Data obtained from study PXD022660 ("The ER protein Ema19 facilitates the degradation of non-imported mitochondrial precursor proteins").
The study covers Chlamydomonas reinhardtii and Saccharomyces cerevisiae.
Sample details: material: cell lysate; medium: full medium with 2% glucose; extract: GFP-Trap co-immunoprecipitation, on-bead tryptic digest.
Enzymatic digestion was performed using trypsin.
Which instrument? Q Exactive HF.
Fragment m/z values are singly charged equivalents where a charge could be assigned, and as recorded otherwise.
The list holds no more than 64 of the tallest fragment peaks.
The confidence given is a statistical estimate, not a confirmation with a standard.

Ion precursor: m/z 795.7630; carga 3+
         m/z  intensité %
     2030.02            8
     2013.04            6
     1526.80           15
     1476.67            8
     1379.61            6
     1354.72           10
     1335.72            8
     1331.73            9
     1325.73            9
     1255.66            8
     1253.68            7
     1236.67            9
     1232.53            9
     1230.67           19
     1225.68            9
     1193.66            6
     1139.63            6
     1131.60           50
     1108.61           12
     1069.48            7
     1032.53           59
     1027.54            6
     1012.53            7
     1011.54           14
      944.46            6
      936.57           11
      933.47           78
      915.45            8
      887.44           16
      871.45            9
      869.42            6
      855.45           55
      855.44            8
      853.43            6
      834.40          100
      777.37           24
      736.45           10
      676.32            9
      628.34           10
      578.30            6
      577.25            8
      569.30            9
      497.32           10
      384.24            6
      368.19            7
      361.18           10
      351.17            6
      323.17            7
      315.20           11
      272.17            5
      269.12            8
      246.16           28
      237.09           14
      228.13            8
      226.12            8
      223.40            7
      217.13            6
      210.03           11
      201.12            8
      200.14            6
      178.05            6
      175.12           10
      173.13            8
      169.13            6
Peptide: (carb)-ALKQEGAANKTVVVVGTVTDDAR
Probability: 0.75
Marked peaks:
y1: 175.12
y2: 246.16
y3: 361.18
y5: 577.25
y6: 676.32
y7: 777.37
y8: 834.40
y9: 933.47
y10: 1032.53
y11: 1131.60
y12: 1230.67
y13: 1331.73
b2: 228.13
b11++: 578.30
y9-H2O: 915.45
y20-NH3: 2013.04
b11-H2O++: 569.30
b12-H2O: 1236.67
b13-H2O: 1335.72
a2: 200.14
internal TV-CO: 173.13
internal TV: 201.12